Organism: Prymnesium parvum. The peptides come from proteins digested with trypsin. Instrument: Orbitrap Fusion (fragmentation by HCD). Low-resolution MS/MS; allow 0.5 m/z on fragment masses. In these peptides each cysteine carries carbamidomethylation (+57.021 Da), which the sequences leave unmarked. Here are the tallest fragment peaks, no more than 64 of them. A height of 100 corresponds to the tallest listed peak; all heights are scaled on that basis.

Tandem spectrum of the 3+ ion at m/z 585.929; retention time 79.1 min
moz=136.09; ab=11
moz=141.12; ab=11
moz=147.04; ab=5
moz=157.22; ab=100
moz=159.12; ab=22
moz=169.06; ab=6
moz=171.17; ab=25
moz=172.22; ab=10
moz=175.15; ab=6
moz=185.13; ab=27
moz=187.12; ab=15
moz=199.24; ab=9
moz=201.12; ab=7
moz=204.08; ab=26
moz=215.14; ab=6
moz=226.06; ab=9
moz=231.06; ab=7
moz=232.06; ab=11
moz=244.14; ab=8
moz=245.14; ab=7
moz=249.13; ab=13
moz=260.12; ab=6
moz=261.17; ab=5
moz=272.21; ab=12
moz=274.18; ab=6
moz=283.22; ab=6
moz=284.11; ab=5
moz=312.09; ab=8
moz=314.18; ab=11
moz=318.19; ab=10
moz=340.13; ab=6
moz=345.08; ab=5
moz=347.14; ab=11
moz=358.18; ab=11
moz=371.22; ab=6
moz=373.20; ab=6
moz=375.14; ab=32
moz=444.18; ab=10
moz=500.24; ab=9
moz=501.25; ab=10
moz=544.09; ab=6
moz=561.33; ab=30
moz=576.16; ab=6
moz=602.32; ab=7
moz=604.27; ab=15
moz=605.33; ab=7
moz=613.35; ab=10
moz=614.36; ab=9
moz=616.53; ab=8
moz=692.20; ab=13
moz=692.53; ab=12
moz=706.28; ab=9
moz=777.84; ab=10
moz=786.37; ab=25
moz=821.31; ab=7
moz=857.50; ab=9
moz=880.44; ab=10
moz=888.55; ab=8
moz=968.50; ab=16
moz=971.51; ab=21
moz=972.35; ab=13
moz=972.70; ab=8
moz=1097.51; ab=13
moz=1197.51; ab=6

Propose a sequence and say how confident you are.
AICADKEFEMWGNGK - 99%

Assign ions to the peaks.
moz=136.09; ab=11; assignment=?
moz=141.12; ab=11; assignment=?
moz=147.04; ab=5; assignment=y1
moz=157.22; ab=100; assignment=a2
moz=159.12; ab=22; assignment=imm(W)
moz=169.06; ab=6; assignment=?
moz=171.17; ab=25; assignment=?
moz=172.22; ab=10; assignment=?
moz=175.15; ab=6; assignment=?
moz=185.13; ab=27; assignment=b2
moz=187.12; ab=15; assignment=y2-NH3
moz=199.24; ab=9; assignment=?
moz=201.12; ab=7; assignment=?
moz=204.08; ab=26; assignment=y2
moz=215.14; ab=6; assignment=?
moz=226.06; ab=9; assignment=?
moz=231.06; ab=7; assignment=?
moz=232.06; ab=11; assignment=?
moz=244.14; ab=8; assignment=?
moz=245.14; ab=7; assignment=?
moz=249.13; ab=13; assignment=?
moz=260.12; ab=6; assignment=?
moz=261.17; ab=5; assignment=?
moz=272.21; ab=12; assignment=?
moz=274.18; ab=6; assignment=?
moz=283.22; ab=6; assignment=?
moz=284.11; ab=5; assignment=?
moz=312.09; ab=8; assignment=?
moz=314.18; ab=11; assignment=?
moz=318.19; ab=10; assignment=y3
moz=340.13; ab=6; assignment=?
moz=345.08; ab=5; assignment=b3
moz=347.14; ab=11; assignment=?
moz=358.18; ab=11; assignment=y4-NH3
moz=371.22; ab=6; assignment=?
moz=373.20; ab=6; assignment=?
moz=375.14; ab=32; assignment=y4
moz=444.18; ab=10; assignment=?
moz=500.24; ab=9; assignment=?
moz=501.25; ab=10; assignment=?
moz=544.09; ab=6; assignment=?
moz=561.33; ab=30; assignment=y5
moz=576.16; ab=6; assignment=?
moz=602.32; ab=7; assignment=?
moz=604.27; ab=15; assignment=?
moz=605.33; ab=7; assignment=?
moz=613.35; ab=10; assignment=y10^2+
moz=614.36; ab=9; assignment=?
moz=616.53; ab=8; assignment=?
moz=692.20; ab=13; assignment=y6
moz=692.53; ab=12; assignment=?
moz=706.28; ab=9; assignment=y12^2+
moz=777.84; ab=10; assignment=?
moz=786.37; ab=25; assignment=y13^2+
moz=821.31; ab=7; assignment=y7
moz=857.50; ab=9; assignment=?
moz=880.44; ab=10; assignment=?
moz=888.55; ab=8; assignment=?
moz=968.50; ab=16; assignment=y8
moz=971.51; ab=21; assignment=?
moz=972.35; ab=13; assignment=?
moz=972.70; ab=8; assignment=?
moz=1097.51; ab=13; assignment=y9
moz=1197.51; ab=6; assignment=?

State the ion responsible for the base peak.
That's a2 at m/z 157.22, in other words the first 2 residues (AI), charge 1+, minus CO.

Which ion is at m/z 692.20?
m/z: 692.20 | Ion: y6 | Description: the last 6 residues (MWGNGK), charge 1+

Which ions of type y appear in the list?
y1, y2, y3, y4, y5, y6, y7, y8, y9, y10, y12 and y13.

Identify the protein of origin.
NAD-dependent epimerase/dehydratase domain-containing protein (AB1Y20_003681, A0AB34J5H8), residues 216 to 230.